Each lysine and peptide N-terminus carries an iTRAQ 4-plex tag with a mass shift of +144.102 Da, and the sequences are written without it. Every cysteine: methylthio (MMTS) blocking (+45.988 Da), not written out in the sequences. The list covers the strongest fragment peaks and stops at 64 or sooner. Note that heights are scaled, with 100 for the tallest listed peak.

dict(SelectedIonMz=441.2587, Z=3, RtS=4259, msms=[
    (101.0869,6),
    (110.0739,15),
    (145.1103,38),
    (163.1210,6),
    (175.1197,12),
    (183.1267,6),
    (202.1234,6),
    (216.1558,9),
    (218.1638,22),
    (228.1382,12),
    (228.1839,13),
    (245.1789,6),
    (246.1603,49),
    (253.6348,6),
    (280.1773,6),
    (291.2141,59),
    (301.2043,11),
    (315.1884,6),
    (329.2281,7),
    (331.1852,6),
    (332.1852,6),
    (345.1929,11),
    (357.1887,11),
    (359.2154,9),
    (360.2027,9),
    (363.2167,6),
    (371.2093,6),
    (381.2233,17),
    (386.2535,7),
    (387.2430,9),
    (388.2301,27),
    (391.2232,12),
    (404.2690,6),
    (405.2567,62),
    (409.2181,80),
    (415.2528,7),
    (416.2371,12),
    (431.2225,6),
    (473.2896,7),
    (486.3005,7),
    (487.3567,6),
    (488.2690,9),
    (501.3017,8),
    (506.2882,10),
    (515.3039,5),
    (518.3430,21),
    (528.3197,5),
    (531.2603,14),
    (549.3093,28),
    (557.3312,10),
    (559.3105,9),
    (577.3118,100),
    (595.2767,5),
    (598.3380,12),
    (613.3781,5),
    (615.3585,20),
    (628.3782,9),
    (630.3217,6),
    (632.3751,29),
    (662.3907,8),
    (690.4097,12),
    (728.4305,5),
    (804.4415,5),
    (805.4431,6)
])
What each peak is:
- y1 +K, 291.2141
- y2 +N, 405.2567
- y3 +L, 518.3430
- y4 +N, 632.3751
- b1 +T, 246.1603
- b2 +Y, 409.2181
- b4 +PA, 577.3118
- b6 +IN, 804.4415
- y2-NH3, 388.2301
- y4-NH3, 615.3585
- y5-NH3, 728.4305
- b3-H2O, 488.2690
- b4-H2O, 559.3105
- a1, 218.1638
- a2, 381.2233
- cleaved tag, 145.1103
Assignment: TYPAINLNK
Confidence in the match: 99%
Alternatives: none close
Modified residues: only the fixed ones | Chemical formula: C55[13C]6H100N14[15N]2O16 | Theoretical neutral mass: 1320.7645 Da | Error: -7.7 ppm | Protein: Transcription termination factor Rho (rho, A0A2W1K5R8) | Position in protein: 354-362 | Measured neutral mass: 1320.754 Da

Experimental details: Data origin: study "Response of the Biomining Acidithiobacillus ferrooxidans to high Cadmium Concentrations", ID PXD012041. The sample derives from Acidithiobacillus ferrooxidans ATCC 53993. Sample conditions: strain: ATCC 53993; material: cells; itraq mix: control (114), adapted to 100 mM CdSO4 (115), 60 min shock in 75 mM CdSO4 (116). Digested with trypsin. Which instrument? TripleTOF 5600.